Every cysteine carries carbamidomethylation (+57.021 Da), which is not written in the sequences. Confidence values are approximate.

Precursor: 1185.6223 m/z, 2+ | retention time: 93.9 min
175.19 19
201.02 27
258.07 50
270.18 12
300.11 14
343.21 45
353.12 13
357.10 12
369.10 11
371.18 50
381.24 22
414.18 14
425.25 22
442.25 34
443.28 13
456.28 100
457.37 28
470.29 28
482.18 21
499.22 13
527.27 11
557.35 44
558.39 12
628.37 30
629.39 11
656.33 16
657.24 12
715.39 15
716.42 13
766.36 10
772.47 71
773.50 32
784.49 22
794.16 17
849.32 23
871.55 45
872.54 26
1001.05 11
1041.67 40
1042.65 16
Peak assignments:
y1+ +R	175.19
y4+ +PAL	456.28
y5+ +T	557.35
y6+ +A	628.37
y7+ +S	715.39
y8+ +G	772.47
y9+ +V	871.55
y11+ +GI	1041.67
y16++	794.16
b2+ +AE	201.02
b3+ +G	258.07
b4+ +L	371.18
b5+ +V	470.29
b6+ +G	527.27
b7+ +E	656.33
b8+ +Q	784.49
y2-H2O+	270.18
b4-H2O+	353.12
b8-H2O+	766.36
a4+	343.21
a5+	442.25
a6+	499.22
y4+ isotope	457.37
y5+ isotope	558.39
y6+ isotope	629.39
y8+ isotope	773.50
y9+ isotope	872.54
y11+ isotope	1042.65
Candidate peptides:
- AEGLVGEQPDGYLGIVGSATPALR, 0.99
Modified residues: none
Molecular formula: C104H168N28O35
Theoretical neutral mass: 2369.2227 Da
Cleavages seen: 15 of 23
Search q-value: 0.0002
Protein: YdbL family protein (HKX05_04790, A0A7Y7QVF0)
Residues: 35-58
Neutral mass: 2369.230 Da

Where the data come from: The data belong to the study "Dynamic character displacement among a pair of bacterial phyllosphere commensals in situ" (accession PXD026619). Species listed for the study: Rhizobium sp. Leaf68 and Sphingomonas sp. Leaf257. Digested with trypsin. The spectra come from Orbitrap Fusion, and fragmentation was by HCD. Fragments were measured at unit resolution, so match them within 0.5 m/z.